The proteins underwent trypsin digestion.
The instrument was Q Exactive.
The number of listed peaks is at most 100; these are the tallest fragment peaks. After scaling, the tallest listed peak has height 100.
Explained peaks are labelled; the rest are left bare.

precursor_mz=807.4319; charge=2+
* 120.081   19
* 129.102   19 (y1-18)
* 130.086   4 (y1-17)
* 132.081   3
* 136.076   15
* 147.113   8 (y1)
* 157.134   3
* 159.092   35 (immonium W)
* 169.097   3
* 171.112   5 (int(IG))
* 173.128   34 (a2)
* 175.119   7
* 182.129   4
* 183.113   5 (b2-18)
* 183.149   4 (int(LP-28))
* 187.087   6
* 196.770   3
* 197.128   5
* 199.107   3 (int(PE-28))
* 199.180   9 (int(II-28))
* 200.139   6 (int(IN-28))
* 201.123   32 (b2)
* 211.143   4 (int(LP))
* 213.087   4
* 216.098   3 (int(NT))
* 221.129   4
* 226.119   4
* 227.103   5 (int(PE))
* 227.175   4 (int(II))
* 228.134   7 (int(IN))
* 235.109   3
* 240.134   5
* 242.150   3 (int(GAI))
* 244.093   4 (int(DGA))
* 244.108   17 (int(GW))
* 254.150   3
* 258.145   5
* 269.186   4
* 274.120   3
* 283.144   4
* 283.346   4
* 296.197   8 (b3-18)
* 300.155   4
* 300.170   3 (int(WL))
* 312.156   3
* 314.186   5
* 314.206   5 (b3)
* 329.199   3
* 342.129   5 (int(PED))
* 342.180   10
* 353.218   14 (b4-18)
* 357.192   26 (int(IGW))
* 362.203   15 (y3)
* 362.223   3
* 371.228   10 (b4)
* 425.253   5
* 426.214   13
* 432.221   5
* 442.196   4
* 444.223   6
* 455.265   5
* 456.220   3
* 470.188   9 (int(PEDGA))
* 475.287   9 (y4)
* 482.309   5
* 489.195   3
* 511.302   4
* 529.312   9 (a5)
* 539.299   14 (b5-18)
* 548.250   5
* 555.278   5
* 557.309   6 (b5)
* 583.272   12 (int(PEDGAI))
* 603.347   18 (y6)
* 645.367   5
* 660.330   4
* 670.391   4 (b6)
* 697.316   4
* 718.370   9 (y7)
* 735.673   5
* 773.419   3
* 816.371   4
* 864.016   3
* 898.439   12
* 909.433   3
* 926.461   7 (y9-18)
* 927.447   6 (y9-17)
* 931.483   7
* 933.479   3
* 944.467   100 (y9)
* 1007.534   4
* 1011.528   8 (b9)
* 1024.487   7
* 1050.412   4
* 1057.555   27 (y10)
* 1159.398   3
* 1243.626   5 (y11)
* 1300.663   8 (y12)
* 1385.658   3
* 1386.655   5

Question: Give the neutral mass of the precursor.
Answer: Taking the proton mass 1.00728 off the m/z and then multiplying by 2 gives 1612.849 Da.

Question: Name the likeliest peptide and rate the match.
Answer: SIIGWLPEDGAINTK
Confidence: very strong
Alternative assignments: none